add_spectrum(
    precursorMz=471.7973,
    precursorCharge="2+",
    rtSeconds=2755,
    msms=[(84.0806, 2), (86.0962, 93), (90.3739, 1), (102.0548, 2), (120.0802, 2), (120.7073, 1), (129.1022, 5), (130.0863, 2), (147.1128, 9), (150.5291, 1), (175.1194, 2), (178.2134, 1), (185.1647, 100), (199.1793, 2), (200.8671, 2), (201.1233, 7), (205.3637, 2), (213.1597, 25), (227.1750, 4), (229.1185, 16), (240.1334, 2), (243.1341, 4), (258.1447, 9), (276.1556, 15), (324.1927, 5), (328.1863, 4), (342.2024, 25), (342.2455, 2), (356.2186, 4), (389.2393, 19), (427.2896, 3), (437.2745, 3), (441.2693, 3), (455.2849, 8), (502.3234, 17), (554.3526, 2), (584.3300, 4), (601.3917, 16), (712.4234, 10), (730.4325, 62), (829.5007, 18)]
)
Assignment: LVEVLLEK
Confidence: very high
PTMs: none | Calculated monoisotopic mass: 941.5797 Da | Matched intensity: 95% | Bonds covered: 7 of 7 | Measured neutral mass: 941.580 Da
Annotated peaks:
- 147.1128: y1 +K
- 276.1556: y2 +E
- 389.2393: y3 +L
- 502.3234: y4 +L
- 601.3917: y5 +V
- 730.4325: y6 +E
- 829.5007: y7 +V
- 213.1597: b2 +LV
- 342.2024: b3 +E
- 441.2693: b4 +V
- 554.3526: b5 +L
- 129.1022: y1-18
- 130.0863: y1-17
- 258.1447: y2-18
- 712.4234: y6-18
- 324.1927: b3-18
- 185.1647: a2
- 199.1793: LL-28 internal
- 201.1233: VE-28 internal
- 227.1750: LL internal
- 229.1185: VE internal
- 243.1341: LE internal
- 328.1863: VEV internal
- 356.2186: LLE internal
- 455.2849: EVLL internal
- 84.0806: K-17 immonium
- 86.0962: L/I immonium
- 102.0548: E immonium

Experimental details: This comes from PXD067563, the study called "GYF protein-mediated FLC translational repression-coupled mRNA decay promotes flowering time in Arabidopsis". Species of origin: Arabidopsis thaliana. Sample details: material: seedlings; time: 1 week old; genotype: wild type; treatment: GFP-Trap pull-down; extract: GFP-Trap immunoprecipitate, on-bead digest. Digest: trypsin. MS/MS on Orbitrap Eclipse, fragmentation by HCD.